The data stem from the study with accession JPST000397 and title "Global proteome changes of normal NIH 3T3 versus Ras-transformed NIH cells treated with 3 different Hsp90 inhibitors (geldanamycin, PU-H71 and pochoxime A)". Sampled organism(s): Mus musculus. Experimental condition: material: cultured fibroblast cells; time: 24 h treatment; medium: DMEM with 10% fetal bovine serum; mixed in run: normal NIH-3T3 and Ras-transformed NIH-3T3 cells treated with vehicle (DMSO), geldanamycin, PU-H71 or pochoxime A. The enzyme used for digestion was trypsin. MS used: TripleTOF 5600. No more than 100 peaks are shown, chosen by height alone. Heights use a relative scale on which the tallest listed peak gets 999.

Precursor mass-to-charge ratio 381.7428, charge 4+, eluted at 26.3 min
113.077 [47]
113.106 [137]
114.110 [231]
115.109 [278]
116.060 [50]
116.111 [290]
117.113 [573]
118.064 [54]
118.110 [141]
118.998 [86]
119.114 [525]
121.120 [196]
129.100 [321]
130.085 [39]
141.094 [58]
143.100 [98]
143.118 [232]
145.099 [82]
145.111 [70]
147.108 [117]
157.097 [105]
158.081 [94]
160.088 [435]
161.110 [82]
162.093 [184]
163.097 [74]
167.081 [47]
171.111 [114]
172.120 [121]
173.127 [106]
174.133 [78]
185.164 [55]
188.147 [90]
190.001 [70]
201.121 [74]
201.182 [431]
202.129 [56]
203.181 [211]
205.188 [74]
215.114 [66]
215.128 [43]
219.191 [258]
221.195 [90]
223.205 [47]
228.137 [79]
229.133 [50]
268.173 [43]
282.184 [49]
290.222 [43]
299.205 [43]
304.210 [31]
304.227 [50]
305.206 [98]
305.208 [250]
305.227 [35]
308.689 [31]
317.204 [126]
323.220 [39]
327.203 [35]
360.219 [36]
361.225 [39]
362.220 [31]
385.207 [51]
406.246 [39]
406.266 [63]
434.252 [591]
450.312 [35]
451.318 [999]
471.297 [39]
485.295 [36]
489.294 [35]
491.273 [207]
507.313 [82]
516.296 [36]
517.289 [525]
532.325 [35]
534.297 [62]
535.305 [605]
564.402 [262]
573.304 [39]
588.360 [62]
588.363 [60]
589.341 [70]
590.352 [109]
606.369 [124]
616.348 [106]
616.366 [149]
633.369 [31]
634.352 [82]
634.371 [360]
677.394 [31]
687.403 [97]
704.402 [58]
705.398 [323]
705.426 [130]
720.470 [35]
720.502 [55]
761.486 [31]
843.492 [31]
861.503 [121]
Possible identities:
1. (itraq8)-ESILGGVLK(itraq8) (confidence 98%)
PTMs: an iTRAQ 8-plex tag on the N-terminus and an iTRAQ 8-plex tag on K9
Molecular formula: C55[13C]14H122N16[15N]2O19
Theoretical neutral mass: 1522.9544 Da
Error: -8.1 ppm
Bond coverage: 5 of 8
Peak labels: 113.11 = reporter; 114.11 = reporter; 115.11 = reporter; 116.11 = reporter; 117.11 = reporter; 118.11 = reporter; 119.11 = reporter; 121.12 = reporter; 327.20 = internal-LGGV; 434.25 = b(1); 451.32 = y(1); 564.40 = y(2); 616.37 = b(3)-H2O; 634.37 = b(3); 843.49 = b(6)-H2O; 861.50 = b(6)